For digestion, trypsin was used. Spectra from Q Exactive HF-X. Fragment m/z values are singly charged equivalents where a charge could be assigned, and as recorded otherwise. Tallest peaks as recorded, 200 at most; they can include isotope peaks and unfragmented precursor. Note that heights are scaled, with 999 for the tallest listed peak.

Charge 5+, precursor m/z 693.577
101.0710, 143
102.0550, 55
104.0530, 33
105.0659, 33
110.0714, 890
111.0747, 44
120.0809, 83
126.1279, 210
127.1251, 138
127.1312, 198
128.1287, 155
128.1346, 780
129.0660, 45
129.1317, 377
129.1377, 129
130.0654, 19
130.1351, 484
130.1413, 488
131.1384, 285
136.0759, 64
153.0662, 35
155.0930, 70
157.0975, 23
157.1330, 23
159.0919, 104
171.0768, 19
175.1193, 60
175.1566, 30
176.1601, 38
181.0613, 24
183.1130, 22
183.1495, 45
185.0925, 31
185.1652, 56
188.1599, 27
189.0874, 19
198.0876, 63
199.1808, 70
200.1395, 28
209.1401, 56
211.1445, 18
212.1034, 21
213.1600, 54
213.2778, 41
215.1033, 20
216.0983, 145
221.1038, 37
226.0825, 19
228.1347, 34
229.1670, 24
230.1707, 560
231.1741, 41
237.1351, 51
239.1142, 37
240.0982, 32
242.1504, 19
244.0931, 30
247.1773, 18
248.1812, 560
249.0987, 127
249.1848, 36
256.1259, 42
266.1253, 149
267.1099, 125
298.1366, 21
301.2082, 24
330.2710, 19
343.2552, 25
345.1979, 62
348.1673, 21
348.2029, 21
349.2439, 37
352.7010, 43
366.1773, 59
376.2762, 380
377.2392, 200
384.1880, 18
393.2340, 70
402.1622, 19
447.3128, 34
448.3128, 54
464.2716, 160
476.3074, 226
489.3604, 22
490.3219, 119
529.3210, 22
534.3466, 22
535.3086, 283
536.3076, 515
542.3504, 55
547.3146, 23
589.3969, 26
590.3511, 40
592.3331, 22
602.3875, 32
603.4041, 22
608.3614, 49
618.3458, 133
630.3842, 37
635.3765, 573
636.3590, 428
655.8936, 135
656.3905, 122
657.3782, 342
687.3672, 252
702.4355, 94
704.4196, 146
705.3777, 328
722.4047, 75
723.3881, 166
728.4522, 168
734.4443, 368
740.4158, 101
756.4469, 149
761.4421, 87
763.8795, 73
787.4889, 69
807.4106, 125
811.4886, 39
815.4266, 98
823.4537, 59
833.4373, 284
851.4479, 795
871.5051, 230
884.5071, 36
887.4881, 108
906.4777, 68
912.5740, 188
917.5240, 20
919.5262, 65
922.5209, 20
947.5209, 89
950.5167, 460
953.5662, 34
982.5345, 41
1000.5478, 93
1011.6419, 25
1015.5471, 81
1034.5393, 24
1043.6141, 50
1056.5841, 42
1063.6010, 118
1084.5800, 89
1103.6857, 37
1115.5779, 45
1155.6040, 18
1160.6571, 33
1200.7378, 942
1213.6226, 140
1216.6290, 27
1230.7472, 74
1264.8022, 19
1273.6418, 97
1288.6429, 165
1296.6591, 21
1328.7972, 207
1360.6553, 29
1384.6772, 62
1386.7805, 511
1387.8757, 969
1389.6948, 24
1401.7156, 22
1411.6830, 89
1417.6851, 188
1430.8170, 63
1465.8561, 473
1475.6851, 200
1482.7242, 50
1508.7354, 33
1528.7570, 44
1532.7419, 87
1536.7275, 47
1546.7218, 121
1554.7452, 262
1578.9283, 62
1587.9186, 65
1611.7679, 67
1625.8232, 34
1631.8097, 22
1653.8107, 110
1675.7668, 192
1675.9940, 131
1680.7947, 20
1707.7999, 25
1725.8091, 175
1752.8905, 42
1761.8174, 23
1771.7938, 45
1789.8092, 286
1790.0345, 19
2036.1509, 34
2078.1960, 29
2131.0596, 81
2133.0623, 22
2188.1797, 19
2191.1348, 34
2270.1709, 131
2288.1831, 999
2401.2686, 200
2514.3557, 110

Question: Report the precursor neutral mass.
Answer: 3462.849 Da = 5 × (m/z − 1.00728).

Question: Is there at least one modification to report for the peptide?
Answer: Yes. Modification(s): a TMT 6/10/11-plex tag on the N-terminus, a TMT 6/10/11-plex tag on K12, carbamidomethylation on C24 and a TMT 6/10/11-plex tag on K25.

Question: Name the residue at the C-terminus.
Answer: Residue: lysine (K).

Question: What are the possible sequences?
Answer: {"[TMT6plex]-YAATSQVLLPSK[TMT6plex]DVMQGTDEHVVC[Carbamidomethyl]K[TMT6plex]": "99%"}

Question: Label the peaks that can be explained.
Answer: 101.07 = imm. Q | 102.06 = imm. E | 104.05 = imm. M | 110.07 = imm. H | 111.07 = imm. H iso1 | 126.13 = reporter ion | 127.13 = reporter ion | 127.13 = reporter ion | 128.13 = reporter ion | 128.13 = reporter ion | 129.13 = reporter ion | 129.14 = reporter ion | 130.14 = reporter ion | 130.14 = reporter ion | 131.14 = reporter ion | 136.08 = imm. Y | 157.10 = internal-PS-CO | 171.08 = internal-TS-H2O | 183.15 = internal-LP-CO | 185.09 = internal-PS | 185.17 = internal-VL-CO | 189.09 = internal-TS | 198.09 = internal-SQ-H2O | 200.14 = internal-QV-CO | 209.14 = internal-HV-CO | 211.14 = internal-LP | 213.16 = internal-VL | 215.10 = internal-DV | 216.10 = internal-SQ | 228.13 = internal-QV | 230.17 = tag ion | 231.17 = tag ion iso1 | 237.14 = internal-HV | 239.11 = internal-EH-CO | 249.10 = internal-EH-H2O | 267.11 = internal-EH | 348.17 = internal-EHV-H2O | 366.18 = internal-EHV | 376.28 = y1 | 393.23 = b1 | 402.16 = internal-QGTD | 464.27 = b2 | 535.31 = b3 | 536.31 = y2 | 542.35 = internal-PSK[TMT6plex] | 608.36 = a4 | 618.35 = b4-H2O | 635.38 = y3 | 636.36 = b4 | 657.38 = internal-PSK[TMT6plex]D | 705.38 = b5-H2O | 723.39 = b5 | 734.44 = y4 | 756.45 = internal-PSK[TMT6plex]DV | 807.41 = y12-H2O²⁺ | 823.45 = a6 | 833.44 = b6-H2O | 851.45 = b6 | 871.51 = y5 | 887.49 = internal-PSK[TMT6plex]DVM | 922.52 = a7 | 950.52 = b7 | 982.53 = y6-H2O | 1000.55 = y6 | 1063.60 = b8 | 1115.58 = y7 | 1216.63 = y8 | 1273.64 = y9 | 1384.68 = y10-NH3 | 1532.74 = y11 | 1631.81 = y12 | 2191.13 = y15 | 2270.17 = y16-H2O | 2288.18 = y16 | 2401.27 = y17 | 2514.36 = y18